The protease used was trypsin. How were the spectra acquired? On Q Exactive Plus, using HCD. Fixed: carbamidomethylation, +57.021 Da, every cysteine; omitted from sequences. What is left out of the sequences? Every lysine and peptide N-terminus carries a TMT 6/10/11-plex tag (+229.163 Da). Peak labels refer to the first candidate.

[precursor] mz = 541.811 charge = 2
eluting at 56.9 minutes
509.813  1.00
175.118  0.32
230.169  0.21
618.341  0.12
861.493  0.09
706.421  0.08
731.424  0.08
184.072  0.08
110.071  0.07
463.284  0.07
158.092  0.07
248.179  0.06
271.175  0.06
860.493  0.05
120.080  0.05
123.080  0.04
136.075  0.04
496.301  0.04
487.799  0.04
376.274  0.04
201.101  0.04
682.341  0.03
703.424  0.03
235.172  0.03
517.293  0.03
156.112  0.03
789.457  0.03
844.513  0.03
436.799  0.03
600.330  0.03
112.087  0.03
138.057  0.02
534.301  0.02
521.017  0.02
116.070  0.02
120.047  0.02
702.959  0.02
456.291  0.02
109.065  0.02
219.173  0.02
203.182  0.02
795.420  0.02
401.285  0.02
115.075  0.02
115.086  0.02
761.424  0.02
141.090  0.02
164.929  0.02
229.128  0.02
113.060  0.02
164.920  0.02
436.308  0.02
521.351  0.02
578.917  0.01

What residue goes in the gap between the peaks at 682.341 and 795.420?
The gap amounts to 113.079; the matching residue is leucine or isoleucine (L/I) at residue mass 113.084.

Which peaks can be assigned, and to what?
{"y1 +R": 175.12, "y3 +IL": 401.29, "y6 +GFT": 706.42, "b4": 682.34, "b5 +I": 795.42, "y1-NH3": 158.09, "y2-NH3": 271.18, "b3-CH4SO": 517.29, "b4-CH4SO": 618.34, "b5-CH4SO": 731.42, "b6-CH4SO": 844.51, "parent-CH4SO++": 509.81, "R-NH3 immonium": 112.09, "F immonium": 120.08, "tag ion": 230.17}

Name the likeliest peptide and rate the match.
  M[Oxidation]GFTILR: secure, 99%

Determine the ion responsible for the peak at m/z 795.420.
The ion observed at m/z 795.420 is b5. It represents the first 5 residues (MGFTI), charge 1+.

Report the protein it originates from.
Rho GTPase-activating protein 10 (Arhgap10, Q6Y5D8), residues 394 to 400.

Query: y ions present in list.
y1, y3 and y6.